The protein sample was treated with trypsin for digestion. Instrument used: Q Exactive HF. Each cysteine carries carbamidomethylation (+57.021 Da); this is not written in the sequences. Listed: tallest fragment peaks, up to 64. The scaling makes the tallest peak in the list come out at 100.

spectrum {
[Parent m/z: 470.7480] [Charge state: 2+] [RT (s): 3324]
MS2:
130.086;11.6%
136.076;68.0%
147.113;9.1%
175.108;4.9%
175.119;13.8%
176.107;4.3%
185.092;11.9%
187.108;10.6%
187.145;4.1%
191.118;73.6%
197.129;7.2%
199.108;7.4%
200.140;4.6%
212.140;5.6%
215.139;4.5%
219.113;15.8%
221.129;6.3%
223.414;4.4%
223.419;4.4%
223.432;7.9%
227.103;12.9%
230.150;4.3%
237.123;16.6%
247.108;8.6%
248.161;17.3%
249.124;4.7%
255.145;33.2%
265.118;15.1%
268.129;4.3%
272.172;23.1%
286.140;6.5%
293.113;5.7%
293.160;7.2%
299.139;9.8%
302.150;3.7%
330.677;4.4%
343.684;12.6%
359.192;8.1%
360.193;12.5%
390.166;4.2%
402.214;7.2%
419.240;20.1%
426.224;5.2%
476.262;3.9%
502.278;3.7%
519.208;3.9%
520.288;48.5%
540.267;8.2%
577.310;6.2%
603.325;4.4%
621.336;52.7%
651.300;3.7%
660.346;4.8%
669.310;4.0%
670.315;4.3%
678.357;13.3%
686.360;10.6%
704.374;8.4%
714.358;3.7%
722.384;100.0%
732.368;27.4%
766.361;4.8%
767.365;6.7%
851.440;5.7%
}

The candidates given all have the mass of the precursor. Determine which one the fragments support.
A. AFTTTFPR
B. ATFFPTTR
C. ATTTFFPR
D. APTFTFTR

Choose A, AFTTTFPR. Number of matched b and y ions: 7 for A, 2 for B, 3 for C and 1 for D.

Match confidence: 99%
What each peak is: 175.119 = y1, 191.118 = a2, 219.113 = b2, 221.129 = int. FT-CO, 249.124 = int. FT, 255.145 = y2-NH3, 272.172 = y2, 302.150 = b3-H2O, 402.214 = y3-NH3, 419.240 = y3, 426.224 = y7-H2O++, 502.278 = y4-H2O, 520.288 = y4, 603.325 = y5-H2O, 621.336 = y5, 704.374 = y6-H2O, 722.384 = y6, 851.440 = y7-H2O